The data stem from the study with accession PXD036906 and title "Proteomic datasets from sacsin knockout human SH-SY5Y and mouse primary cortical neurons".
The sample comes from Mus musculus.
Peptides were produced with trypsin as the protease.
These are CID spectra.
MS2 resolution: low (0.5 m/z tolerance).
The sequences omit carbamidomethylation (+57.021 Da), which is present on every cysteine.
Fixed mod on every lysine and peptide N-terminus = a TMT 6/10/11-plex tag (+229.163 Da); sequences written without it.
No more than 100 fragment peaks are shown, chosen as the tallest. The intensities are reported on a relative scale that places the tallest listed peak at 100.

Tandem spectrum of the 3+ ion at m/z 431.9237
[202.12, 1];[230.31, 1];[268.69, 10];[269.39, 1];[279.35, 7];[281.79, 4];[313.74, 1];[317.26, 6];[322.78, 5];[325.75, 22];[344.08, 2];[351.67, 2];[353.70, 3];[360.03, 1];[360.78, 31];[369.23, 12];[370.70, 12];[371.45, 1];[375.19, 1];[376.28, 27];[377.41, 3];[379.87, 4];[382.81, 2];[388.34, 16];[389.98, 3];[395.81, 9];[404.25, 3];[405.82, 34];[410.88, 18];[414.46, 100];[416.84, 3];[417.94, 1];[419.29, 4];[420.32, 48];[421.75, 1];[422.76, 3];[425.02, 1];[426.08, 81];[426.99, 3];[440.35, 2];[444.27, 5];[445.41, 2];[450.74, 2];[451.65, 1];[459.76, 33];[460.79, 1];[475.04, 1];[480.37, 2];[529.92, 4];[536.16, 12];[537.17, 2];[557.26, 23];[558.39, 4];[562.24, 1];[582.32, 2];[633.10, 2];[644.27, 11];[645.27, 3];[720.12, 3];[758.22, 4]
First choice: TLLSNCK, 0.95
Theoretical neutral mass: 1292.7528 Da
Precursor error: -2.7 ppm
Share of listed intensity explained: 32%
Taxon: Mus musculus
Identified fragments: y1+ at 376.28 | y2+ at 536.16 | y2++ at 268.69 | y3++ at 325.75 | y4++ at 369.23 | b2+ at 444.27 | b3+ at 557.26 | b4+ at 644.27 | b4++ at 322.78 | b5+ at 758.22 | b5++ at 379.87 | b6++ at 459.76 | b5-H2O++ at 370.70 | y1+ iso1 at 377.41 | b2+ iso1 at 445.41 | y2+ iso1 at 537.17 | b3+ iso1 at 558.39 | b4+ iso1 at 645.27